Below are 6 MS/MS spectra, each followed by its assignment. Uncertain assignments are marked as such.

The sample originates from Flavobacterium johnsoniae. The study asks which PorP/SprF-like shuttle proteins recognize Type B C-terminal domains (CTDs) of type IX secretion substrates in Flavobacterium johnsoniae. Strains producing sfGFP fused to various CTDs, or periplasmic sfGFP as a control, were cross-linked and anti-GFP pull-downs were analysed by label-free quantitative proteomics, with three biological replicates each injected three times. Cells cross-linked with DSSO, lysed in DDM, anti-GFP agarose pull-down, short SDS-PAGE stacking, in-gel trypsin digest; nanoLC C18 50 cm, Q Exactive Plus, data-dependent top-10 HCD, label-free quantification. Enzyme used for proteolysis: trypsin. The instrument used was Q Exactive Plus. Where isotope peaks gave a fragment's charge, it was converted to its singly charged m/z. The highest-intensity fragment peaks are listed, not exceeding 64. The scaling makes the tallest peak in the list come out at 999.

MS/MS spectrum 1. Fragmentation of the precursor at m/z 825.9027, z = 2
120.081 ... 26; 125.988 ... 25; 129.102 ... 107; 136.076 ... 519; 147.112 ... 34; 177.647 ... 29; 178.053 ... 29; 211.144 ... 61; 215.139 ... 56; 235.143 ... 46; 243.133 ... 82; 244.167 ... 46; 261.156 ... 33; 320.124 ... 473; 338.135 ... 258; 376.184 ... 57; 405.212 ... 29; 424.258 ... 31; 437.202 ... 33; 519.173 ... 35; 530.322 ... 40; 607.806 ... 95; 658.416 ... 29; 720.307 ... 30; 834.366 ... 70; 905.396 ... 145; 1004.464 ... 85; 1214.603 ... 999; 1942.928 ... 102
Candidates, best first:
1. SSYVPLVAND[Carbamidomethyl]SAENK	toss-up
2. SSYVPLVANDSAE[Carbamidomethyl]NK	long shot
Localization is not certain.
Fragment matches (first sequence):
120.081 ... 26 unassigned; 125.988 ... 25 unassigned; 129.102 ... 107 y1-H2O; 136.076 ... 519 immonium Y; 147.112 ... 34 y1; 177.647 ... 29 unassigned; 178.053 ... 29 unassigned; 211.144 ... 61 internal-PL; 215.139 ... 56 unassigned; 235.143 ... 46 unassigned; 243.133 ... 82 unassigned; 244.167 ... 46 unassigned; 261.156 ... 33 y2; 320.124 ... 473 b3-H2O; 338.135 ... 258 b3; 376.184 ... 57 unassigned; 405.212 ... 29 unassigned; 424.258 ... 31 unassigned; 437.202 ... 33 b4; 519.173 ... 35 unassigned; 530.322 ... 40 unassigned; 607.806 ... 95 y11++; 658.416 ... 29 unassigned; 720.307 ... 30 y6; 834.366 ... 70 y7; 905.396 ... 145 y8; 1004.464 ... 85 y9; 1214.603 ... 999 y11; 1942.928 ... 102 unassigned

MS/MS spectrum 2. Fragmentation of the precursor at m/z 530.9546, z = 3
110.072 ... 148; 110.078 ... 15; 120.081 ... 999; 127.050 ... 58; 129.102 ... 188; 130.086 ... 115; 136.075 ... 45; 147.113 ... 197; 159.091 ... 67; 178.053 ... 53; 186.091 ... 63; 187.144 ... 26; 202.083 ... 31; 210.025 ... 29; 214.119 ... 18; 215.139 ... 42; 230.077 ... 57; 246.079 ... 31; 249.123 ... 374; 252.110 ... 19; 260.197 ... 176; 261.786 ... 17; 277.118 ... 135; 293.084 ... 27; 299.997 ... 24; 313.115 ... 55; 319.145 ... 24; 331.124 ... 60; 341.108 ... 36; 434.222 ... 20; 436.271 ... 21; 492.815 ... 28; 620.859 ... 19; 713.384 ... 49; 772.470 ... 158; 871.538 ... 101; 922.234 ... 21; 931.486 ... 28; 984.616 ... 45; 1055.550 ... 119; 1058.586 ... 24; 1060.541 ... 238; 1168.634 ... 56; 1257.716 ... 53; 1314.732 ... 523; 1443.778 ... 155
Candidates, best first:
1. FEGD[Carbamidomethyl]TLVNRIELK	likely
Fragment matches:
110.072 ... 148 unassigned; 110.078 ... 15 unassigned; 120.081 ... 999 immonium F; 127.050 ... 58 unassigned; 129.102 ... 188 y1-H2O; 130.086 ... 115 y1-NH3; 136.075 ... 45 unassigned; 147.113 ... 197 y1; 159.091 ... 67 unassigned; 178.053 ... 53 unassigned; 186.091 ... 63 unassigned; 187.144 ... 26 internal-TL-CO; 202.083 ... 31 internal-GD[Carbamidomethyl]-CO; 210.025 ... 29 unassigned; 214.119 ... 18 internal-VN; 215.139 ... 42 internal-TL; 230.077 ... 57 internal-GD[Carbamidomethyl]; 246.079 ... 31 unassigned; 249.123 ... 374 a2; 252.110 ... 19 unassigned; 260.197 ... 176 y2; 261.786 ... 17 unassigned; 277.118 ... 135 b2; 293.084 ... 27 unassigned; 299.997 ... 24 unassigned; 313.115 ... 55 internal-GD[Carbamidomethyl]T-H2O; 319.145 ... 24 unassigned; 331.124 ... 60 internal-GD[Carbamidomethyl]T; 341.108 ... 36 unassigned; 434.222 ... 20 unassigned; 436.271 ... 21 y7++; 492.815 ... 28 y8++; 620.859 ... 19 unassigned; 713.384 ... 49 y12-H2O++; 772.470 ... 158 y6; 871.538 ... 101 y7; 922.234 ... 21 unassigned; 931.486 ... 28 unassigned; 984.616 ... 45 y8; 1055.550 ... 119 unassigned; 1058.586 ... 24 unassigned; 1060.541 ... 238 unassigned; 1168.634 ... 56 unassigned; 1257.716 ... 53 y10; 1314.732 ... 523 y11; 1443.778 ... 155 y12

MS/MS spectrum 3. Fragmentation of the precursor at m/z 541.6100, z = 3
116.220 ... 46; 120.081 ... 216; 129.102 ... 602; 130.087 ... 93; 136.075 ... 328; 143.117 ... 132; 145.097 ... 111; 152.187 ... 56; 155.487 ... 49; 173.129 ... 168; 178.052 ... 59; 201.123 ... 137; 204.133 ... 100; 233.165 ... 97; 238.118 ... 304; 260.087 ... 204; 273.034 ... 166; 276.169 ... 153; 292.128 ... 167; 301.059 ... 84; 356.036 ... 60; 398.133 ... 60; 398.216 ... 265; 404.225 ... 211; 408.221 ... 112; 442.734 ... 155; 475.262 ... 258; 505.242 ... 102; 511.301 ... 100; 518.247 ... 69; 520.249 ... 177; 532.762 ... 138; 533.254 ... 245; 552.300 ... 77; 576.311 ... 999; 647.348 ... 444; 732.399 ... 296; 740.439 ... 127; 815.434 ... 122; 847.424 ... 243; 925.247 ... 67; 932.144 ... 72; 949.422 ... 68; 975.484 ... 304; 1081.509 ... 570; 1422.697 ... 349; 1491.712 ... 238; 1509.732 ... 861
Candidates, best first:
1. ISD[Carbamidomethyl]FKQDGVTAQTR	likely
2. [Carbamidomethyl]-ISDFKQDGVTAQTR	long shot
Localization is not certain.
Fragment matches (first sequence):
116.220 ... 46 unassigned; 120.081 ... 216 immonium F; 129.102 ... 602 unassigned; 130.087 ... 93 unassigned; 136.075 ... 328 unassigned; 143.117 ... 132 unassigned; 145.097 ... 111 unassigned; 152.187 ... 56 unassigned; 155.487 ... 49 unassigned; 173.129 ... 168 a2; 178.052 ... 59 unassigned; 201.123 ... 137 b2; 204.133 ... 100 unassigned; 233.165 ... 97 unassigned; 238.118 ... 304 unassigned; 260.087 ... 204 internal-SD[Carbamidomethyl]; 273.034 ... 166 unassigned; 276.169 ... 153 y2; 292.128 ... 167 unassigned; 301.059 ... 84 unassigned; 356.036 ... 60 unassigned; 398.133 ... 60 unassigned; 398.216 ... 265 unassigned; 404.225 ... 211 y3; 408.221 ... 112 unassigned; 442.734 ... 155 unassigned; 475.262 ... 258 y4; 505.242 ... 102 unassigned; 511.301 ... 100 unassigned; 518.247 ... 69 unassigned; 520.249 ... 177 unassigned; 532.762 ... 138 unassigned; 533.254 ... 245 unassigned; 552.300 ... 77 y10++; 576.311 ... 999 y5; 647.348 ... 444 unassigned; 732.399 ... 296 y7; 740.439 ... 127 unassigned; 815.434 ... 122 unassigned; 847.424 ... 243 y8; 925.247 ... 67 unassigned; 932.144 ... 72 unassigned; 949.422 ... 68 unassigned; 975.484 ... 304 y9; 1081.509 ... 570 unassigned; 1422.697 ... 349 y12; 1491.712 ... 238 y13-H2O; 1509.732 ... 861 y13

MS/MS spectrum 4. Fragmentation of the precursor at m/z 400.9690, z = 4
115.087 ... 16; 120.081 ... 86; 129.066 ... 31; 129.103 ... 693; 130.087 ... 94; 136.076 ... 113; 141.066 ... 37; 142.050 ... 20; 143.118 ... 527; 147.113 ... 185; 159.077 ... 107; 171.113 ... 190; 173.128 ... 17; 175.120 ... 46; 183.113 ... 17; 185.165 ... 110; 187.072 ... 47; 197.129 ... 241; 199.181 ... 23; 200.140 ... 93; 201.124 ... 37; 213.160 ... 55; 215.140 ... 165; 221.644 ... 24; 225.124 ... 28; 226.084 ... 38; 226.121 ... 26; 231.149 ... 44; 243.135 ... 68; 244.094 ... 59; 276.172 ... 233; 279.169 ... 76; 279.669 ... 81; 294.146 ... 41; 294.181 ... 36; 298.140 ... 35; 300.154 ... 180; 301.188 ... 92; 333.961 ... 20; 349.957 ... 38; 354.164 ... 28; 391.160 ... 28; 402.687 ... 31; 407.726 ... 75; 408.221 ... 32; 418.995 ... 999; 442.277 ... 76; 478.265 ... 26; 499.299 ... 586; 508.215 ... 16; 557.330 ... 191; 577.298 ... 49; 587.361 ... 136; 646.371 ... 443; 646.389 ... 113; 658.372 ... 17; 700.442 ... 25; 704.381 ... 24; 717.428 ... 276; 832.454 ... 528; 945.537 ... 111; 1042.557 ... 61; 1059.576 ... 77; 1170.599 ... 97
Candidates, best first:
1. GIELENIDAAD[Carbamidomethyl]KKK	toss-up
2. GIELENIDAADK[Carbamidomethyl]KK	long shot
3. GIELENIDAADKK[Carbamidomethyl]K	long shot
Localization is not certain.
Fragment matches (first sequence):
115.087 ... 16 unassigned; 120.081 ... 86 unassigned; 129.066 ... 31 unassigned; 129.103 ... 693 y1-H2O; 130.087 ... 94 y1-NH3; 136.076 ... 113 unassigned; 141.066 ... 37 unassigned; 142.050 ... 20 unassigned; 143.118 ... 527 a2; 147.113 ... 185 y1; 159.077 ... 107 unassigned; 171.113 ... 190 b2; 173.128 ... 17 unassigned; 175.120 ... 46 unassigned; 183.113 ... 17 unassigned; 185.165 ... 110 unassigned; 187.072 ... 47 unassigned; 197.129 ... 241 unassigned; 199.181 ... 23 unassigned; 200.140 ... 93 unassigned; 201.124 ... 37 unassigned; 213.160 ... 55 unassigned; 215.140 ... 165 unassigned; 221.644 ... 24 unassigned; 225.124 ... 28 unassigned; 226.084 ... 38 unassigned; 226.121 ... 26 unassigned; 231.149 ... 44 unassigned; 243.135 ... 68 unassigned; 244.094 ... 59 unassigned; 276.172 ... 233 unassigned; 279.169 ... 76 unassigned; 279.669 ... 81 y4-NH3++; 294.146 ... 41 unassigned; 294.181 ... 36 unassigned; 298.140 ... 35 unassigned; 300.154 ... 180 b3; 301.188 ... 92 unassigned; 333.961 ... 20 unassigned; 349.957 ... 38 unassigned; 354.164 ... 28 unassigned; 391.160 ... 28 unassigned; 402.687 ... 31 unassigned; 407.726 ... 75 y7-H2O++; 408.221 ... 32 y7-NH3++; 418.995 ... 999 unassigned; 442.277 ... 76 unassigned; 478.265 ... 26 unassigned; 499.299 ... 586 unassigned; 508.215 ... 16 unassigned; 557.330 ... 191 unassigned; 577.298 ... 49 unassigned; 587.361 ... 136 unassigned; 646.371 ... 443 unassigned; 646.389 ... 113 y5; 658.372 ... 17 unassigned; 700.442 ... 25 unassigned; 704.381 ... 24 unassigned; 717.428 ... 276 y6; 832.454 ... 528 y7; 945.537 ... 111 y8; 1042.557 ... 61 y9-NH3; 1059.576 ... 77 y9; 1170.599 ... 97 unassigned

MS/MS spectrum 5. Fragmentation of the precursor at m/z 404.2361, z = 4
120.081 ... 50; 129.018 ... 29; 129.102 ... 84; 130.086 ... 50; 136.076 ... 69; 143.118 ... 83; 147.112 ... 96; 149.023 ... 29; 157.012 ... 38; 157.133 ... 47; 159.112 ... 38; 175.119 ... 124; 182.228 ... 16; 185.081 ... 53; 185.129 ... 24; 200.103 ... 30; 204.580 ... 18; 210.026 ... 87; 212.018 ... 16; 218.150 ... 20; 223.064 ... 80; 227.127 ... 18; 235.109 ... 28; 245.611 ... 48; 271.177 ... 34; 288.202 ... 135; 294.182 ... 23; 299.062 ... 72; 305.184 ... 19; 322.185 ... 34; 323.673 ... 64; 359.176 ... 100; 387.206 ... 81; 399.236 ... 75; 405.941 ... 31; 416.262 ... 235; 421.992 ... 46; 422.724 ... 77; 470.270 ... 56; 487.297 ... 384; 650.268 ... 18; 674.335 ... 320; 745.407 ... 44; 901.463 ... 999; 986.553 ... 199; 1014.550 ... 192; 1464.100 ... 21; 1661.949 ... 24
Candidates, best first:
1. ALHGTH[Carbamidomethyl]VAGIIAQIR	toss-up
2. [Carbamidomethyl]-ALHGTHVAGIIAQIR	long shot
3. ALH[Carbamidomethyl]GTHVAGIIAQIR	long shot
Localization is not certain.
Fragment matches (first sequence):
120.081 ... 50 unassigned; 129.018 ... 29 unassigned; 129.102 ... 84 unassigned; 130.086 ... 50 unassigned; 136.076 ... 69 unassigned; 143.118 ... 83 unassigned; 147.112 ... 96 unassigned; 149.023 ... 29 unassigned; 157.012 ... 38 unassigned; 157.133 ... 47 a2; 159.112 ... 38 unassigned; 175.119 ... 124 y1; 182.228 ... 16 unassigned; 185.081 ... 53 unassigned; 185.129 ... 24 b2; 200.103 ... 30 internal-AQ; 204.580 ... 18 unassigned; 210.026 ... 87 unassigned; 212.018 ... 16 unassigned; 218.150 ... 20 unassigned; 223.064 ... 80 unassigned; 227.127 ... 18 unassigned; 235.109 ... 28 unassigned; 245.611 ... 48 unassigned; 271.177 ... 34 y2-NH3; 288.202 ... 135 y2; 294.182 ... 23 unassigned; 299.062 ... 72 unassigned; 305.184 ... 19 unassigned; 322.185 ... 34 b3; 323.673 ... 64 unassigned; 359.176 ... 100 unassigned; 387.206 ... 81 b7++; 399.236 ... 75 y3-NH3; 405.941 ... 31 unassigned; 416.262 ... 235 y3; 421.992 ... 46 unassigned; 422.724 ... 77 b8++; 470.270 ... 56 y4-NH3; 487.297 ... 384 y4; 650.268 ... 18 unassigned; 674.335 ... 320 b6; 745.407 ... 44 unassigned; 901.463 ... 999 b9; 986.553 ... 199 a10; 1014.550 ... 192 b10; 1464.100 ... 21 unassigned; 1661.949 ... 24 unassigned

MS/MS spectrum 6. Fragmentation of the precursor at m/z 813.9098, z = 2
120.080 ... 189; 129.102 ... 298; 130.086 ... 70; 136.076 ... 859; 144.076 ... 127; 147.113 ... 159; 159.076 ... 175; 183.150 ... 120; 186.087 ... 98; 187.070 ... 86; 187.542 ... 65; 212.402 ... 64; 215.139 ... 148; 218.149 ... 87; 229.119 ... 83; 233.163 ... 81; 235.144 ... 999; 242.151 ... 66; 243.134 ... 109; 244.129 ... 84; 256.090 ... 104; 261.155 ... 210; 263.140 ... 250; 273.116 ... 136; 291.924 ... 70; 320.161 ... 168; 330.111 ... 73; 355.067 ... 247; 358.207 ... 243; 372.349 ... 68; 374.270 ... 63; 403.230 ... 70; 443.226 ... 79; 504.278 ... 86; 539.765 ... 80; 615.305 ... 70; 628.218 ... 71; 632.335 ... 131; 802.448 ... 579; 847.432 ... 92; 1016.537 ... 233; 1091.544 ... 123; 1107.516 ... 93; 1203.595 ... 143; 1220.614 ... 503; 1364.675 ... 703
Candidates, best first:
1. YVGSGFS[Formyl]VGLQGSVNK	very likely
Fragment matches:
120.080 ... 189 immonium F; 129.102 ... 298 y1-H2O; 130.086 ... 70 y1-NH3; 136.076 ... 859 immonium Y; 144.076 ... 127 unassigned; 147.113 ... 159 y1; 159.076 ... 175 unassigned; 183.150 ... 120 unassigned; 186.087 ... 98 internal-QG; 187.070 ... 86 unassigned; 187.542 ... 65 unassigned; 212.402 ... 64 unassigned; 215.139 ... 148 unassigned; 218.149 ... 87 unassigned; 229.119 ... 83 unassigned; 233.163 ... 81 unassigned; 235.144 ... 999 a2; 242.151 ... 66 internal-LQ; 243.134 ... 109 unassigned; 244.129 ... 84 y2-NH3; 256.090 ... 104 unassigned; 261.155 ... 210 y2; 263.140 ... 250 b2; 273.116 ... 136 unassigned; 291.924 ... 70 unassigned; 320.161 ... 168 b3; 330.111 ... 73 unassigned; 355.067 ... 247 unassigned; 358.207 ... 243 unassigned; 372.349 ... 68 unassigned; 374.270 ... 63 unassigned; 403.230 ... 70 unassigned; 443.226 ... 79 unassigned; 504.278 ... 86 y5; 539.765 ... 80 unassigned; 615.305 ... 70 y6-NH3; 628.218 ... 71 unassigned; 632.335 ... 131 y6; 802.448 ... 579 y8; 847.432 ... 92 unassigned; 1016.537 ... 233 y10; 1091.544 ... 123 unassigned; 1107.516 ... 93 unassigned; 1203.595 ... 143 y12-NH3; 1220.614 ... 503 y12; 1364.675 ... 703 y14